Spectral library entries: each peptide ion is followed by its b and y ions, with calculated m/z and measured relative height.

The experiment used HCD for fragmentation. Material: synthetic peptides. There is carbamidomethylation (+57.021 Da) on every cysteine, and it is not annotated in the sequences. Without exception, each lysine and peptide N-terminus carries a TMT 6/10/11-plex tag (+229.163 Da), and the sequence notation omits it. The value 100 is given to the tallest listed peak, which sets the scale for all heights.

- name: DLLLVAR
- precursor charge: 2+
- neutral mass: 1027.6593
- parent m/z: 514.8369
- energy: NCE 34
m/z (Th), Rel. Int., annotation
175.119, 56, y1
246.156, 6, y2
345.197, 19, b1
458.281, 16, b2
571.365, 53, b3
684.449, 100, b4
783.518, 38, b5
854.555, 19, b6

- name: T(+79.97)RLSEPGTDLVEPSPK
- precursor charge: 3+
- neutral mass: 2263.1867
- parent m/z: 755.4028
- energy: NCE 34
m/z (Th), Rel. Int., annotation
237.168, 20, y2^2
280.684, 5, y3^2
329.210, 8, y4^2
376.276, 22, y1
411.184, 2, b1
448.726, 6, b5^2
473.328, 99, y2
497.252, 1, b6^2
525.763, 2, b7^2
560.361, 22, y3
567.285, 4, b2
633.800, 68, b9^2
636.356, 1, y10^2
657.413, 100, y4
680.369, 1, b3
690.342, 23, b10^2
739.876, 10, b11^2
749.404, 3, y12^2
786.456, 18, y5
804.398, 10, b12^2
885.524, 7, y6
896.444, 5, b5
927.512, 1, y15^2
998.608, 3, y7
1266.593, 2, b9
1379.677, 1, b10

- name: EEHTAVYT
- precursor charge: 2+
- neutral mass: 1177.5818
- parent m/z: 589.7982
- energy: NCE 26
m/z (Th), Rel. Int., annotation
283.129, 10, y2
363.685, 13, b4^2
399.203, 68, b5^2
448.737, 100, b6^2
488.255, 1, b2
530.269, 26, b7^2
625.314, 5, b3
726.362, 4, b4
797.399, 10, b5
896.468, 15, b6

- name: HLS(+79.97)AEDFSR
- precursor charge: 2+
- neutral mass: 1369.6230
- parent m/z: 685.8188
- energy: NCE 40
m/z (Th), Rel. Int., annotation
175.119, 50, y1
262.151, 9, y2
367.229, 64, b1
409.219, 100, y3
480.313, 14, b2
524.246, 19, y4
653.289, 4, y5
724.326, 12, y6
962.418, 2, b6

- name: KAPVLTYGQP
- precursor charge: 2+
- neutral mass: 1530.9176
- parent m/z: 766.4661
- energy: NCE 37
m/z (Th), Rel. Int., annotation
116.071, 20, y1
244.129, 1, y2
484.339, 82, b5^2
534.863, 100, b6^2
587.428, 36, b1
616.394, 27, b7^2
644.905, 55, b8^2
658.465, 29, b2
708.934, 19, b9^2
755.518, 3, b3
854.586, 20, b4
967.670, 17, b5
1068.718, 13, b6
1231.781, 5, b7
1288.803, 10, b8
1416.861, 1, b9

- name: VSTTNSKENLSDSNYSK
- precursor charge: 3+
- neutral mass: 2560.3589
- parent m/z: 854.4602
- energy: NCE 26
m/z (Th), Rel. Int., annotation
329.239, 55, b1
376.276, 42, y1
416.271, 21, b2
463.308, 49, y2
517.318, 14, b3
588.853, 18, b7^2
618.366, 10, b4
626.371, 28, y3
653.374, 37, b8^2
710.396, 66, b9^2
732.409, 14, b5
740.414, 17, y4
766.938, 31, b10^2
810.454, 21, b11^2
819.441, 14, b6
827.446, 97, y5
867.967, 100, b12^2
871.970, 8, y11^2
911.483, 11, b13^2
915.486, 11, y12^2
942.473, 28, y6
968.505, 25, b14^2
972.507, 10, y13^2
1023.031, 13, y14^2
1029.505, 56, y7
1050.036, 11, b15^2
1073.555, 13, y15^2
1093.552, 14, b16^2
1117.071, 54, y16^2
1142.589, 20, y8
1256.632, 21, y9
1305.741, 6, b8
1385.675, 14, y10
1419.784, 4, b9
1734.927, 6, b12

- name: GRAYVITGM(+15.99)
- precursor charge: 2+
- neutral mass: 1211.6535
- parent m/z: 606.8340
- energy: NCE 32
m/z (Th), Rel. Int., annotation
166.053, 79, y1
223.075, 68, y2
324.122, 44, y3
339.200, 20, b4^2
388.734, 59, b5^2
437.206, 6, y4
443.293, 8, b2
445.276, 90, b6^2
495.800, 100, b7^2
514.330, 5, b3
524.311, 91, b8^2
677.393, 14, b4
776.462, 68, b5
889.546, 81, b6
990.593, 34, b7
1047.615, 26, b8

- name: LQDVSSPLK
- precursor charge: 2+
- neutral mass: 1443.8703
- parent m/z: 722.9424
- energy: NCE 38
m/z (Th), Rel. Int., annotation
343.254, 53, b1
376.276, 65, y1
471.313, 26, b2
489.360, 4, y2
586.340, 100, b3
586.413, 56, y3
673.445, 31, y4
685.408, 29, b4
760.477, 36, y5
772.440, 23, b5
956.525, 4, b7
974.572, 12, y7
1069.609, 8, b8
1102.631, 13, y8

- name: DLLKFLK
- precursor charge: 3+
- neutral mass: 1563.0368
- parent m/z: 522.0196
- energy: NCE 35
m/z (Th), Rel. Int., annotation
345.197, 69, b1
376.276, 53, y1
458.281, 30, b2
464.815, 45, b4^2
489.360, 33, y2
497.347, 34, y4^2
538.349, 37, b5^2
553.889, 38, y5^2
571.365, 28, b3
594.891, 41, b6^2
610.431, 100, y6^2
636.428, 47, y3
928.623, 3, b4
993.686, 3, y4
1075.692, 2, b5
1188.776, 2, b6

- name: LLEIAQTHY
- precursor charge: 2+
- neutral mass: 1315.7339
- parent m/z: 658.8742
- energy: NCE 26
m/z (Th), Rel. Int., annotation
182.081, 1, y1
319.140, 78, y2
343.254, 11, b1
420.188, 29, y3
456.338, 7, b2
548.246, 6, y4
568.337, 100, b8^2
585.381, 24, b3
619.283, 10, y5
698.465, 32, b4
732.367, 7, y6
769.502, 34, b5
861.410, 4, y7
897.561, 58, b6
974.494, 8, y8
998.608, 93, b7

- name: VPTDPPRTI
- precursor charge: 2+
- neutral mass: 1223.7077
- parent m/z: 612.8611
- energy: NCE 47
m/z (Th), Rel. Int., annotation
132.102, 1, y1
233.150, 4, y2
329.239, 64, b1
389.251, 11, y3
486.303, 12, y4
527.339, 3, b3
583.356, 100, y5
642.366, 26, b4
896.484, 1, y8

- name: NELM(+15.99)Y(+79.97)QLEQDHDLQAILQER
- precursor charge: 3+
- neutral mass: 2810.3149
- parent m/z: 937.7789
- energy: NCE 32
m/z (Th), Rel. Int., annotation
175.119, 59, y1
304.162, 21, y2
344.213, 13, b1
432.220, 46, y3
473.256, 38, b2
545.304, 100, y4
586.340, 38, b3
611.831, 73, y10^2
658.388, 43, y5
669.344, 31, y11^2
729.425, 88, y6
733.375, 77, b4
797.895, 20, y13^2
857.484, 66, y7
921.384, 56, b12^2
970.568, 78, y8
976.405, 17, b5
1041.956, 26, b14^2
1077.474, 18, b15^2
1085.595, 86, y9
1104.463, 33, b6
1134.016, 19, b16^2
1217.547, 21, b7
1222.654, 27, y10
1337.681, 17, y11
1346.590, 19, b8